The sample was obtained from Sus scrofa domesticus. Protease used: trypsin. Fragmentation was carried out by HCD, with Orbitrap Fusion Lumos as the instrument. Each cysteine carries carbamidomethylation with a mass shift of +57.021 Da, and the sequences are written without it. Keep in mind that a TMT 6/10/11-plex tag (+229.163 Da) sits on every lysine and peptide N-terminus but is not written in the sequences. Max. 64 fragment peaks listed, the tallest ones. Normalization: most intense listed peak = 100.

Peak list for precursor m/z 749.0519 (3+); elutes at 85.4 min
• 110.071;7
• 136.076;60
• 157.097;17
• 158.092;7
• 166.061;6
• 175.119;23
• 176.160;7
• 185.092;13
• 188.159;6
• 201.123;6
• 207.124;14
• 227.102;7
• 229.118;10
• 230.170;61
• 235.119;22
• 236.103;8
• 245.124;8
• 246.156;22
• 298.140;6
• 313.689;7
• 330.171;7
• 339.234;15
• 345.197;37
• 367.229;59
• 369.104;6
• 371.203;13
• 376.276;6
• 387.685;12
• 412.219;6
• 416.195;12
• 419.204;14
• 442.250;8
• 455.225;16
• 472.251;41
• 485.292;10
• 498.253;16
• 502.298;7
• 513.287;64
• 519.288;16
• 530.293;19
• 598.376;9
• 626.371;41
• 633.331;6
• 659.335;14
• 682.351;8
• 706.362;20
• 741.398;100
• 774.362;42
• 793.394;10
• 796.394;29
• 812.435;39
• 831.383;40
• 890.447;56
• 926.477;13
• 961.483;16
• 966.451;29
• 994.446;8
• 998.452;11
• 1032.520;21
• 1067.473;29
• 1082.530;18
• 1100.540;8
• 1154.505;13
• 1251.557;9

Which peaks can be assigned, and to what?
110.07: imm. H
157.10: int. PS-28
158.09: y(1)-17
175.12: y(1)
185.09: int. PS
201.12: int. SL
207.12: int. PH-28
227.10: int. PE
229.12: int. LD
230.17: intact tag
235.12: int. PH
246.16: y(2)
298.14: int. PEA
345.20: b(1)
419.20: int. PSPH
442.25: b(2)
455.23: y(4)-17
472.25: y(4)
485.29: a(3)
513.29: b(3)
598.38: a(4)
626.37: b(4)
706.36: y(6)
741.40: b(5)
793.39: y(7)
812.44: b(6)
890.45: y(8)
926.48: b(7)
961.48: y(9)
1032.52: y(10)
1082.53: b(9)-18
1100.54: b(9)

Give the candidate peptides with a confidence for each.
DPALDANSSLAAPSPHPEAR
Match confidence: 99%
Also possible: none

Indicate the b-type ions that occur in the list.
b1, b2, b3, b4, b5, b6, b7 and b9.

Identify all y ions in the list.
y1, y2, y4, y6, y7, y8, y9 and y10.

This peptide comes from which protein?
LIM domain binding 3 (LDB3, A0A8D1NJ73), residues 108 to 127; number of other genes with the same peptide: 6.